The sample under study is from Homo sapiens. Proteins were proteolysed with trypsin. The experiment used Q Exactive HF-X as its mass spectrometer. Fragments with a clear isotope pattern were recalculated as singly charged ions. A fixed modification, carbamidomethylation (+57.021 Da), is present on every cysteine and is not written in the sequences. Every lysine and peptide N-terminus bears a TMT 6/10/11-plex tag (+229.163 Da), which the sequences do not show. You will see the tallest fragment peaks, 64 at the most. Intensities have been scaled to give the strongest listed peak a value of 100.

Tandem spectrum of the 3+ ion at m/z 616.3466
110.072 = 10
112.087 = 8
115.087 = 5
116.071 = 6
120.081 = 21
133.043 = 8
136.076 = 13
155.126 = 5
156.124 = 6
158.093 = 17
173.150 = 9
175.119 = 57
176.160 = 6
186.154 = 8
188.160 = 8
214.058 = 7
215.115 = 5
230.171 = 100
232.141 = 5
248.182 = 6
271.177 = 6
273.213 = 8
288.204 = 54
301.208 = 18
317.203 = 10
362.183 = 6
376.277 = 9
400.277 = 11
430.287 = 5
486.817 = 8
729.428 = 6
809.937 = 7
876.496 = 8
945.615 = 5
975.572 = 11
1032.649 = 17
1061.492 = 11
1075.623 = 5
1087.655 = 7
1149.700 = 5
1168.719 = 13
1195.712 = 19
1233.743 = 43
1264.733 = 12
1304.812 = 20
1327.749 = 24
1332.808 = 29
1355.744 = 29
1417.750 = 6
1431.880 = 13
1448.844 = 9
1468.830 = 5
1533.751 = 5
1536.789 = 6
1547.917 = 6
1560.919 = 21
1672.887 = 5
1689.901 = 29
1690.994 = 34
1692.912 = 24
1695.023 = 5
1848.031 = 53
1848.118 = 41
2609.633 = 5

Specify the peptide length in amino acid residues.
The peptide has 12 residues.

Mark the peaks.
175.119 → y1 +R
232.141 → y2 +G
1417.750 → y10
317.203 → b1 +S
430.287 → b2 +L
945.615 → b5 +KGT
1032.649 → b6 +S
1195.712 → b7 +Y
1355.744 → b8 +C
1468.830 → b9 +L
158.093 → y1-NH3
215.115 → y2-NH3
362.183 → y3-NH3
1327.749 → a8
112.087 → immonium R-NH3
120.081 → immonium F
133.043 → immonium C(cam)
136.076 → immonium Y
230.171 → intact tag

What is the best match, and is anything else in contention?
SLKGTSYCLFGR - 99%

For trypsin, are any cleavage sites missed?
Missed after K3; count 1.

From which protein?
Kanadaptin (SLC4A1AP, Q9BWU0), residues 128 to 139.